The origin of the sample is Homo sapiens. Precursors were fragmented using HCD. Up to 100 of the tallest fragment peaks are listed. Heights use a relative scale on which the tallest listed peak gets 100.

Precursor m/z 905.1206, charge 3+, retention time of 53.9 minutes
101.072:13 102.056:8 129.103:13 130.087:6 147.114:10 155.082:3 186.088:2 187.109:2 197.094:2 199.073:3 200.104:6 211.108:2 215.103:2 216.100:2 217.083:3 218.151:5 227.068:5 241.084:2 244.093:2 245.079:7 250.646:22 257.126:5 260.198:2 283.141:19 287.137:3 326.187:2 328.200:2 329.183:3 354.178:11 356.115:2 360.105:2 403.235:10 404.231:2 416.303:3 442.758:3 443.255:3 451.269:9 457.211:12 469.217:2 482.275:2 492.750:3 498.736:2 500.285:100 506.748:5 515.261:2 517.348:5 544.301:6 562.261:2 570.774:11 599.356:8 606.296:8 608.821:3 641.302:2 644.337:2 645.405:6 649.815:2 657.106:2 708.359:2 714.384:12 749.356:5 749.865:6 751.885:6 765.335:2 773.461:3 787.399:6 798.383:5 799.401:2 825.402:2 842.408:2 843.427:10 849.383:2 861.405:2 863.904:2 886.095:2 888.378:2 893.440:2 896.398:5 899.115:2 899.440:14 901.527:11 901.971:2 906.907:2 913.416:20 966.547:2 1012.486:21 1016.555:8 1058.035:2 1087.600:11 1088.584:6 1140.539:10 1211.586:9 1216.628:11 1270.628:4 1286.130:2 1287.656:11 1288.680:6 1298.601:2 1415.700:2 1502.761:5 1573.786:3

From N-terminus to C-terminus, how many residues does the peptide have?
Length: 25 residues.

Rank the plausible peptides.
AGQARDAQDVQASQAEADQQQTRLK
Reliability: 0.99
Competing matches: nothing close

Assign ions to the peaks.
y1: 147.114
y2: 260.198
y3: 416.303
y4: 517.348
y5: 645.405
y6: 773.461
y7: 901.527
y7++: 451.269
y8: 1016.555
y9: 1087.600
y9++: 544.301
y10: 1216.628
y10++: 608.821
y11: 1287.656
y11++: 644.337
y12: 1415.700
y12++: 708.359
y13: 1502.761
y13++: 751.885
y14: 1573.786
y14++: 787.399
y19++: 1058.035
b3: 257.126
b8: 798.383
b9: 913.416
b9++: 457.211
b10: 1012.486
b10++: 506.748
b11: 1140.539
b11++: 570.774
b12: 1211.586
b12++: 606.296
b13: 1298.601
b13++: 649.815
b15++: 749.356
b17++: 849.383
b18++: 906.907
y1-H2O: 129.103
y1-NH3: 130.087
y7-NH3++: 442.758
y11-NH3: 1270.628
y15-H2O++: 842.408
b9-NH3: 896.398
b11-NH3++: 562.261
b13-NH3++: 641.302
a2: 101.072
precursor-H2O+++: 899.115
precursor-NH3+++: 899.440
int GQ: 186.088
int DV-CO: 187.109
int QA: 200.104
int DV: 215.103
int SQ: 216.100
int QD: 244.093
int QAS: 287.137
imm E: 102.056
y7-NH3++ M+1: 443.255
b15++ M+1: 749.865

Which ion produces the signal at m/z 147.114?
m/z 147.114 = y1; the last residue (K), charge 1+.

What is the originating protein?
Ribosome-binding protein 1 (RRBP1, Q9P2E9), residues 966 to 990.

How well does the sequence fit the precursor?
The theoretical m/z is 905.1131, which gives an error of +8.3 ppm.